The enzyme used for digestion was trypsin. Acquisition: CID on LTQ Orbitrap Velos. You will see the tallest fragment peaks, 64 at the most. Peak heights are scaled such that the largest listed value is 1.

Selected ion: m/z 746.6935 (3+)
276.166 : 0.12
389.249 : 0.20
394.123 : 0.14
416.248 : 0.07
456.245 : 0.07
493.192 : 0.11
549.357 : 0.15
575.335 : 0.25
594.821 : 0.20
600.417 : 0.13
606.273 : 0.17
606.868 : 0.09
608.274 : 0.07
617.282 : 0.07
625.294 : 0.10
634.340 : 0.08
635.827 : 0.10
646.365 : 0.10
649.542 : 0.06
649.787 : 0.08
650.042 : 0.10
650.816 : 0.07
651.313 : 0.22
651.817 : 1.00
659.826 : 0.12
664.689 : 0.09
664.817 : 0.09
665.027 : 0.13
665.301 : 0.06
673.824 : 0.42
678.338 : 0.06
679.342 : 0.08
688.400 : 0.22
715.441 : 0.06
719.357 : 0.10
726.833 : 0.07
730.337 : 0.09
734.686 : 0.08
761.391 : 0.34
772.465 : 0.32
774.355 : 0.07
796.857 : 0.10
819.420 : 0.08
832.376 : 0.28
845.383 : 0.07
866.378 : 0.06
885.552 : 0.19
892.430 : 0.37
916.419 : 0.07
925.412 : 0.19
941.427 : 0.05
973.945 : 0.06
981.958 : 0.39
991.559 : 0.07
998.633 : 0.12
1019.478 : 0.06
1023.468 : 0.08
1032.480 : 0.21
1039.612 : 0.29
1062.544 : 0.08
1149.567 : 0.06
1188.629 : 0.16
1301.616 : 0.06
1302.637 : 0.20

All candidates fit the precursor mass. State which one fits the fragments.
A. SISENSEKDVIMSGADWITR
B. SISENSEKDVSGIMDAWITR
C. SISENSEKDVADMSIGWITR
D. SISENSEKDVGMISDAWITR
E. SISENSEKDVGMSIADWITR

B: SISENSEKDVSGIMDAWITR.

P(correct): 0.99
Labelled peaks: 673.824 b(13)++ | 981.958 b(18)++ | 892.430 y(7) | 761.391 y(6) | 832.376 b(16)++ | 1032.480 b(19)++ | 389.249 y(3) | 925.412 b(17)++ | 276.166 y(2) | 796.857 b(15)++ | 646.365 y(5) | 730.337 b(14)-H2O++ | 664.817 b(13)-H2O++ | 1062.544 y(9) | 1023.468 b(19)-H2O++ | 617.282 b(12)++ | 608.274 b(12)-H2O++ | 1149.567 y(10) | 1019.478 y(18)++